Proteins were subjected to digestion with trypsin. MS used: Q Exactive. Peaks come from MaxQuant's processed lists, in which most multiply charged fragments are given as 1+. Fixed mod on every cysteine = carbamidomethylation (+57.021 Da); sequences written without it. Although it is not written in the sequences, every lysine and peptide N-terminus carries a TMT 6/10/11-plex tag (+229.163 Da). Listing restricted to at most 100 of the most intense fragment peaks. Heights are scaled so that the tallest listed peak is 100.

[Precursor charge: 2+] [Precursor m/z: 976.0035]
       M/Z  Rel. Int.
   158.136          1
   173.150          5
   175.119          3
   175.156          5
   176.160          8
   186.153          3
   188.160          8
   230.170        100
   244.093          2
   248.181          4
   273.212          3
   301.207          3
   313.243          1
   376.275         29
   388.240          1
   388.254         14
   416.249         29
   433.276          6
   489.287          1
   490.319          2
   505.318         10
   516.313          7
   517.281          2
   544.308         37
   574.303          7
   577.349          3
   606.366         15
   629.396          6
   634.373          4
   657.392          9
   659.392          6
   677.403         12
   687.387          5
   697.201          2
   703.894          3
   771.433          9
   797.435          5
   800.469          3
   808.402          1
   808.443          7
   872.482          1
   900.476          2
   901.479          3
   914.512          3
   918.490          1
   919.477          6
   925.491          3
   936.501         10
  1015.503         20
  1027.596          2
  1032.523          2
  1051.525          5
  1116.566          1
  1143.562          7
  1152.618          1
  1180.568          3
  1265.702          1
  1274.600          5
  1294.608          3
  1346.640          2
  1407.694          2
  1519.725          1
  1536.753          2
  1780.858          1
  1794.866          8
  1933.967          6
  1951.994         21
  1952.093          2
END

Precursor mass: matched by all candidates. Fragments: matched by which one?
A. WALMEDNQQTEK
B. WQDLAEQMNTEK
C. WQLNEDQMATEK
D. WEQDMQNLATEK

C = WQLNEDQMATEK. Matched ions (b and y): 4 for A, 6 for B, 18 for C and 6 for D.

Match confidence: 99%
Peak labels: 230.17 -> tag ion | 244.09 -> int. NE | 376.28 -> y1 | 388.25 -> a1 | 416.25 -> b1 | 505.32 -> y2 | 516.31 -> a2 | 544.31 -> b2 | 606.37 -> y3 | 629.40 -> a3 | 657.39 -> b3 | 659.39 -> y4-H2O | 677.40 -> y4 | 771.43 -> b4 | 808.44 -> y5 | 872.48 -> a5 | 900.48 -> b5 | 918.49 -> y6-H2O | 919.48 -> y6-NH3 | 936.50 -> y6 | 1015.50 -> b6 | 1051.53 -> y7 | 1143.56 -> b7 | 1180.57 -> y8 | 1274.60 -> b8 | 1294.61 -> y9 | 1407.69 -> y10